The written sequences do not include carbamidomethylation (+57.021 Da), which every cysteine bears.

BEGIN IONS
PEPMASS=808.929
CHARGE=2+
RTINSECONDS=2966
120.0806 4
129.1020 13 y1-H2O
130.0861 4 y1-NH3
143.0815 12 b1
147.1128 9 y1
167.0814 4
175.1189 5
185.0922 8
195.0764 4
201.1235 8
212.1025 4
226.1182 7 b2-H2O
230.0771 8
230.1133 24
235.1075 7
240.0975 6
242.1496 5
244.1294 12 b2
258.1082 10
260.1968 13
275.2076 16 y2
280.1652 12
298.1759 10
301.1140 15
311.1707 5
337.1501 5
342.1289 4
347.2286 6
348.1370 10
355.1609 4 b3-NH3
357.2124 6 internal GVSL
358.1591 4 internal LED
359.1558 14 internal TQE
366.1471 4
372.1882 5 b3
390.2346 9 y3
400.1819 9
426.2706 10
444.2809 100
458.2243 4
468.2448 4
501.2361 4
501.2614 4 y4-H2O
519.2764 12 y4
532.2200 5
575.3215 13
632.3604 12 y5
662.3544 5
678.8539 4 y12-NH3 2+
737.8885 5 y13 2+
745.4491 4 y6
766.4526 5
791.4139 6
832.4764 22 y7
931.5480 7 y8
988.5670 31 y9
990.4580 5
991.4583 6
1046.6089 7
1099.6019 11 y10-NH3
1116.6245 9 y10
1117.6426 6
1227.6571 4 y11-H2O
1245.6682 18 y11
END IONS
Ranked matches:
  (carb)-VTQEQGVSLLEDKK | 0.99
PTMs: carbamylation on the N-terminus; Formula: C68H117N19O26; Theoretical neutral mass: 1615.8417 Da; Protein's organism: Homo sapiens; Order not fixed by the main ion series: none

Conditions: organism=Homo sapiens. The sample: clinical group: histologically normal; time: adult; material: CD4+ T cells; extract: basic reversed-phase peptide fractionation; method: basic reversed-phase fractionation, LTQ Orbitrap Elite; fraction: 17. Peptides were produced with trypsin as the protease. Peptide fragmentation: HCD.